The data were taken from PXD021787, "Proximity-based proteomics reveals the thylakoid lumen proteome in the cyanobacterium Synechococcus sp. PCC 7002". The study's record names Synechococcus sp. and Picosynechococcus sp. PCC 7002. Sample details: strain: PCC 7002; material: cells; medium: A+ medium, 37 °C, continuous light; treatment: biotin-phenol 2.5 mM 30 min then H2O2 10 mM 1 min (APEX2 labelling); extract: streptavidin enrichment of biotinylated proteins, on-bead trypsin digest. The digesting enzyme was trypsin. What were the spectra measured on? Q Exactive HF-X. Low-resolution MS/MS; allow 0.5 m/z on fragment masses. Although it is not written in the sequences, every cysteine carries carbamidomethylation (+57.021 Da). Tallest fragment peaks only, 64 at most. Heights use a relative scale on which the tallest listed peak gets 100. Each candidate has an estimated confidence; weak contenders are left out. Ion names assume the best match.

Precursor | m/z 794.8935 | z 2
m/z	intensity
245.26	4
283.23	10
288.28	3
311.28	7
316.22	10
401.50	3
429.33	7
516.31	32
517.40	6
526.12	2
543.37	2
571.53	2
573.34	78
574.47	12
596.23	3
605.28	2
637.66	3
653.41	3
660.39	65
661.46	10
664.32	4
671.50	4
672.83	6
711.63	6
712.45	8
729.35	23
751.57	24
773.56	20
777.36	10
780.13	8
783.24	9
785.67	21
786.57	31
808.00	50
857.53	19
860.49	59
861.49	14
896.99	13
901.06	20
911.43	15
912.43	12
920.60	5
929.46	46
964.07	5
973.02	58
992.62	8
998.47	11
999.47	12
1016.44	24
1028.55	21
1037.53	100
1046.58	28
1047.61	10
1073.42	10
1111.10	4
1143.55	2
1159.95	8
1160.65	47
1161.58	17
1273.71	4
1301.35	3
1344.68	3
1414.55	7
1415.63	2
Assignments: y4 at 516.31; y5 at 573.34; y6 at 660.39; y7 at 773.56; y8 at 860.49; y9 at 1046.58; y10 at 1160.65; y11 at 1273.71; y12 at 1344.68; y12++ at 672.83; b2 at 245.26; b3 at 316.22; b4 at 429.33; b5 at 543.37; b6 at 729.35; b8 at 929.46; b9 at 1016.44; b10 at 1073.42; b13 at 1414.55; y9-H2O at 1028.55; y10-NH3 at 1143.55; b5-NH3 at 526.12; b6-NH3 at 712.45; b8-H2O at 911.43; b9-H2O at 998.47; b9-NH3 at 999.47; precursor-H2O++ at 785.67; y4 isotope at 517.40; y5 isotope at 574.47; y6 isotope at 661.46; y8 isotope at 861.49; y9 isotope at 1047.61; y10 isotope at 1161.58; b13 isotope at 1415.63
Hits:
1. DEAINWSLSGPMLR: 99%
Calculated mass: 1587.7715 Da
Matched intensity: 59%
Bonds covered: 10 of 13
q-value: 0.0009
Precursor neutral mass: 1587.772 Da
Residues the ladder does not order: D1-E2, P11-L13